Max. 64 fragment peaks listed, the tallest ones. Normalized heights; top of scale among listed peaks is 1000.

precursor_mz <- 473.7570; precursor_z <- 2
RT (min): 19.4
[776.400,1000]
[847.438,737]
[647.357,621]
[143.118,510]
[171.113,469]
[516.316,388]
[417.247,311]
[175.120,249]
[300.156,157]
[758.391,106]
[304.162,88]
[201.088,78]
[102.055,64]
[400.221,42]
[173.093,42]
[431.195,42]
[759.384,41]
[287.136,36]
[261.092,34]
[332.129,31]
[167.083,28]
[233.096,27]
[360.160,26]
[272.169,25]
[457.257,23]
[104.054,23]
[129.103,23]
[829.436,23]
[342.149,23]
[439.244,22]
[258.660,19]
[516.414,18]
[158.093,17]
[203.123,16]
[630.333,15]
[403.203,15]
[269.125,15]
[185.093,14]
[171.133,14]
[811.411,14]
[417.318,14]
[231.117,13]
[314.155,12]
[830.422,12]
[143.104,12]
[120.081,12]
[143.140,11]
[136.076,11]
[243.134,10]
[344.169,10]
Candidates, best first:
* VAEMVLER, probability 0.99
Modifications: none; Molecular formula: C40H71N11O13S; Theoretical neutral mass: 945.4954 Da; Precursor error: +4.3 ppm; Cleavages seen: 7 of 7; Neutral mass: 945.499 Da
Peak annotations:
y6 776.400
y7 847.438
y5 647.357
a2 143.118
b2 171.113
y4 516.316
y3 417.247
y1 175.120
b3 300.156
y6-H2O 758.391
y2 304.162
AE internal 201.088
immonium E 102.055
y3-NH3 400.221
AE-CO internal 173.093
b4 431.195
y2-NH3 287.136
EM internal 261.092
AEM internal 332.129
EM-CO internal 233.096
EMV internal 360.160
immonium M 104.054
EMV-H2O internal 342.149
y4 2+ 258.660
y1-NH3 158.093
MV-CO internal 203.123
y5-NH3 630.333
a4 403.203
MV internal 231.117
LE internal 243.134

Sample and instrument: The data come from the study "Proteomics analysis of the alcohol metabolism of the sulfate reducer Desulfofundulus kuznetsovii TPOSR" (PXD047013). The sample was taken from Desulfofundulus sp. TPOSR. Digested with trypsin. The peptide ions were fragmented by HCD; the mass spectrometer was Orbitrap Exploris 480.